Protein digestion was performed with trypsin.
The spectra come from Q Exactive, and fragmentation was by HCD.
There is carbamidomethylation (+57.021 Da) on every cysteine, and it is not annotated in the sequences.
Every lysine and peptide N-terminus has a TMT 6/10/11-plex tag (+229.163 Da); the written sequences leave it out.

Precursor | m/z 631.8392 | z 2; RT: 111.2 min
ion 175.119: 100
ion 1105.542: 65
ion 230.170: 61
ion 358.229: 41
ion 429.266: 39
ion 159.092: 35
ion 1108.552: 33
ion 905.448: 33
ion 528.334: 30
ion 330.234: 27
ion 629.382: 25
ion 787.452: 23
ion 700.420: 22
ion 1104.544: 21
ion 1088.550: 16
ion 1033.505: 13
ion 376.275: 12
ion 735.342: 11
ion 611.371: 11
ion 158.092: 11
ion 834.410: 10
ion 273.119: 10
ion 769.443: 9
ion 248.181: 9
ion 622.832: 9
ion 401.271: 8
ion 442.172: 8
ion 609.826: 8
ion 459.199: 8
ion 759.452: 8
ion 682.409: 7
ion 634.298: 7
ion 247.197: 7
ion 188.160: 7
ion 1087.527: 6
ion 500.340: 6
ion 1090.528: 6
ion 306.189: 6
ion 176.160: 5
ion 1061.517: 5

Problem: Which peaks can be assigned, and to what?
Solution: 175.119 y1; 634.298 y5; 735.342 y6; 834.410 y7; 905.448 y8; 358.229 b1; 429.266 b2; 528.334 b3; 629.382 b4; 700.420 b5; 787.452 b6; 1088.550 b8; 158.092 y1-NH3; 273.119 y2-NH3; 459.199 y3-NH3; 611.371 b4-H2O; 682.409 b5-H2O; 769.443 b6-H2O; 330.234 a1; 401.271 a2; 500.340 a3; 759.452 a6; 622.832 parent-H2O(2+); 159.092 imm. W; 230.170 tag ion

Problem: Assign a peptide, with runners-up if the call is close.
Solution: QAVTASWDR
Confidence: 99%

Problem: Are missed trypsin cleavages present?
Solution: Zero.